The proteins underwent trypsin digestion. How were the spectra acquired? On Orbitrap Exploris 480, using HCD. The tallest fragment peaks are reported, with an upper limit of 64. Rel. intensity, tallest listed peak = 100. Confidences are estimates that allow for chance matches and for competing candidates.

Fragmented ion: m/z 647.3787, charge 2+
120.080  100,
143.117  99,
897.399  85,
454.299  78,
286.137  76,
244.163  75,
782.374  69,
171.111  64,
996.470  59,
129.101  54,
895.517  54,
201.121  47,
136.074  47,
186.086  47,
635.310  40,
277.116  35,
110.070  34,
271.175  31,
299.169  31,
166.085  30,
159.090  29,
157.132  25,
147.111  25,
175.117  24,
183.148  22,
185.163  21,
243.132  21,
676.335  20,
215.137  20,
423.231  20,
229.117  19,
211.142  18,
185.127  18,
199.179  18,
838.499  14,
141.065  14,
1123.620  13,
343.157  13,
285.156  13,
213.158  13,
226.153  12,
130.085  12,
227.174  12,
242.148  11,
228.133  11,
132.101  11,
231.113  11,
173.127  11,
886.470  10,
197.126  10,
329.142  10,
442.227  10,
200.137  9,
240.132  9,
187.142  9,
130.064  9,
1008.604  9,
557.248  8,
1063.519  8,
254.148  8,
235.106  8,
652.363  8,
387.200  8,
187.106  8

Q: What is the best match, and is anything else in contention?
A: GIDLGGDVIPLPK
ID confidence: almost certain, 99%

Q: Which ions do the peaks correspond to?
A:
129.101: y1-H2O
130.085: y1-NH3
143.117: a2
147.111: y1
171.111: b2
226.153: y2-H2O
228.133: int. LGG
244.163: y2
286.137: b3
329.142: int. GGDV
343.157: int. DLGG
454.299: y4
838.499: y8
895.517: y9
1008.604: y10
1123.620: y11

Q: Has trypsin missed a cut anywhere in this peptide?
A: It has none.

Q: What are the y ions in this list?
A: y1, y2, y4, y8, y9, y10 and y11.

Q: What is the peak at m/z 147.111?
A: The ion observed at m/z 147.111 is y1. It represents the last residue (K), charge 1+.

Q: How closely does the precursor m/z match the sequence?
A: The calculated m/z comes out at 647.3743, for an error of +6.8 ppm.